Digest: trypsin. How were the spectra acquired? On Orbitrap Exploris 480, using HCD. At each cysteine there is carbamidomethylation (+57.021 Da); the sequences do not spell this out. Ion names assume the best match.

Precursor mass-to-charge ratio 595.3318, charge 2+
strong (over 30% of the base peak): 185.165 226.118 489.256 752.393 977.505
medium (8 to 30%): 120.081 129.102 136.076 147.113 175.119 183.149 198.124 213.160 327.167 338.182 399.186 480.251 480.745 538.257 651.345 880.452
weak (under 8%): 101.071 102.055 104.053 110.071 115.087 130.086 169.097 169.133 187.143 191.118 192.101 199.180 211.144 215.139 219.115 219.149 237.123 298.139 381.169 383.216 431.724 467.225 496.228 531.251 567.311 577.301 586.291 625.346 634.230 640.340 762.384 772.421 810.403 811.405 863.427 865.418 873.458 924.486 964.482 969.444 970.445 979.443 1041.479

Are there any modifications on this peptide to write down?
No, nothing to report.

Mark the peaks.
* 101.071 = immonium Q
* 102.055 = immonium E
* 136.076 = immonium Y
* 175.119 = y1
* 183.149 = IP-28 internal
* 185.165 = a2
* 187.143 = TL-28 internal
* 198.124 = PQ-28 internal
* 211.144 = IP internal
* 213.160 = b2
* 215.139 = TL internal
* 226.118 = PQ internal
* 327.167 = PQT internal
* 338.182 = y2
* 431.724 = y7-18^2+
* 467.225 = y3
* 480.251 = y8-18^2+
* 480.745 = y8-17^2+
* 489.256 = y8^2+
* 538.257 = y4
* 651.345 = y5
* 752.393 = y6
* 863.427 = y7-17
* 880.452 = y7
* 977.505 = y8

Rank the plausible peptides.
VIPQTLAEYR
Probability correct: 99%

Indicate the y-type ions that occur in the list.
y1, y2, y3, y4, y5, y6, y7 and y8.

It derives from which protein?
SusD family protein (BILFYP9_00768, A0A6N2RSD7, Bacteroides intestinalis), residues 30 to 39 (shared; other genes: 4).

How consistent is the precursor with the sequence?
Calculated m/z 595.3324 implies an error of -1.0 ppm.